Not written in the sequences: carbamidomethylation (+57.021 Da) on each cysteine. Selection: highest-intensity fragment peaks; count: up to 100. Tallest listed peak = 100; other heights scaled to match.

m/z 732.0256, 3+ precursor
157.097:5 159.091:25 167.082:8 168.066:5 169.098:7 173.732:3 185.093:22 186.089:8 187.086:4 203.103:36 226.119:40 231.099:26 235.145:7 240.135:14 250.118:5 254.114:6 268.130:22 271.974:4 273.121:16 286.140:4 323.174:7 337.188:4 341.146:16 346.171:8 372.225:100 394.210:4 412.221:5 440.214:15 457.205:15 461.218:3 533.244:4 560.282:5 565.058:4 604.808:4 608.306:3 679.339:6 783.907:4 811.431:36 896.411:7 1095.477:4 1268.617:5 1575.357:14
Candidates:
1. TEPSTPAATAPSSGQPNEVPQK, 0.60
Peak labels: 203.10 (a2), 231.10 (b2), 240.14 (PAA internal), 268.13 (PST-H2O internal), 273.12 (SGQ internal), 286.14 (PST internal), 341.15 (PNE internal), 372.23 (y3), 412.22 (PAATA internal), 440.21 (PNEV internal), 457.21 (PSSGQ internal), 811.43 (y7)

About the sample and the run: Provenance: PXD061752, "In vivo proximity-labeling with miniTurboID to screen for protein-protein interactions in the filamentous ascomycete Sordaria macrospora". The sample originates from Sordaria macrospora. The sample: material: mycelium, biotin affinity-enriched proteins; medium: Biomalt maize medium. Protein cleavage by trypsin. The peptides were measured on Q Exactive HF. These are deconvoluted peaks, so an ion of higher charge, the precursor included, can appear at its 1+ m/z.